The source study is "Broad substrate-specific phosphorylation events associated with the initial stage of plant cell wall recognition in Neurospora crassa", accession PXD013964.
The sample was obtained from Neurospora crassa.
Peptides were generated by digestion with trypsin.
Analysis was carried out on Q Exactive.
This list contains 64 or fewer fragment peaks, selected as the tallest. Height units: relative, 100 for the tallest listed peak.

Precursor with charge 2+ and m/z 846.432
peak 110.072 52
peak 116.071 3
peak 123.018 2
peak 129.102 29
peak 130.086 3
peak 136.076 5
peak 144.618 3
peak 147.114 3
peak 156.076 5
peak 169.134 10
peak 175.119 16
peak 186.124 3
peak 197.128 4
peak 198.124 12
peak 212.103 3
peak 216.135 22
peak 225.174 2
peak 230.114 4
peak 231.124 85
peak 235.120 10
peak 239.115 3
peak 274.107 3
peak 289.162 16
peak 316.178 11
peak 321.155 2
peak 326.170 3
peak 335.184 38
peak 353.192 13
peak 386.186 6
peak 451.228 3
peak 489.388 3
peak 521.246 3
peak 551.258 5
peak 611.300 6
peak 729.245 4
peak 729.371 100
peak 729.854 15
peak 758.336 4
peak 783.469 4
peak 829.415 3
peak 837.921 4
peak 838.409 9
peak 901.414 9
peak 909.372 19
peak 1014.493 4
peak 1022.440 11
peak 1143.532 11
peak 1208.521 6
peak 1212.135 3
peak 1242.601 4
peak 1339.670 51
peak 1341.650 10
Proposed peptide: SKHPVELGDPTQPMR
Confidence in the match: very strong
Theoretical neutral mass: 1690.8461 Da; Cleavages seen: 8 of 14; Protein: Ubiquitin carboxyl-terminal hydrolase (NCU05777, Q7S5R6); Stretches of unproven order: S1-K2, G8-D9, P10-M14
Identified fragments:
m/z 110.072: Imm-H
m/z 169.134: internal PV-CO
m/z 175.119: y1
m/z 197.128: internal PV
m/z 198.124: b2-H2O
m/z 212.103: internal TQ-H2O
m/z 216.135: b2
m/z 230.114: internal TQ
m/z 235.120: internal HP
m/z 326.170: internal PVE
m/z 335.184: b3-H2O
m/z 353.192: b3
m/z 386.186: y3-NH3
m/z 611.300: internal PVELGD
m/z 729.371: y6
m/z 729.854: y13-H2O 2+
m/z 837.921: p-NH3 2+
m/z 901.414: y8
m/z 1014.493: y9
m/z 1143.532: y10
m/z 1242.601: y11
m/z 1339.670: y12